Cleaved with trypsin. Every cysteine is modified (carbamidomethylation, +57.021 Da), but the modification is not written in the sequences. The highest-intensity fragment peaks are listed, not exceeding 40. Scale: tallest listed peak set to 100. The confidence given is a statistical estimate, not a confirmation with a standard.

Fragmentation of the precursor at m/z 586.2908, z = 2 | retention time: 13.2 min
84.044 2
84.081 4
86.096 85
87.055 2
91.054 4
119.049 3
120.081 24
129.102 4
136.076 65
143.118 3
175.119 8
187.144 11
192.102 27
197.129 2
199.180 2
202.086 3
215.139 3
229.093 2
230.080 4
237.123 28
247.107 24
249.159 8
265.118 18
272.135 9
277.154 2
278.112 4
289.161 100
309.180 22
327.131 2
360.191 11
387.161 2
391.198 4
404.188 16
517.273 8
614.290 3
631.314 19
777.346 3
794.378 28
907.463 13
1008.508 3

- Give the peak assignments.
  y1	175.119
y2	289.161
y3	404.188
y4	517.273
y5	631.314
y6	794.378
y7	907.463
y8	1008.508
b2	265.118
y2-NH3	272.135
y3-NH3	387.161
y5-NH3	614.290
y6-NH3	777.346
b2-H2O	247.107
b3-H2O	360.191
a2	237.123
int TI-CO	187.144
int TI-H2O	197.129
int TI	215.139
int IY-CO	249.159
int IY	277.154
int YN	278.112
int IYN	391.198
imm(L/I)	86.096
imm(N)	87.055
imm(Y)	136.076

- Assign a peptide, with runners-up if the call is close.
  YTIYNIN(+0.98)NR (0.99)

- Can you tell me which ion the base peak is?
  The ion observed at m/z 289.161 is y2. It represents the last 2 residues (NR), charge 1+.

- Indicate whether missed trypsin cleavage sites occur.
  There are none.

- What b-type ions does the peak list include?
  b2.

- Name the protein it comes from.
  Hemolysin (AM496_06420, A0ABD4B4R5, Helicobacter pylori), residues 297 to 305; number of other genes with the same peptide: 27.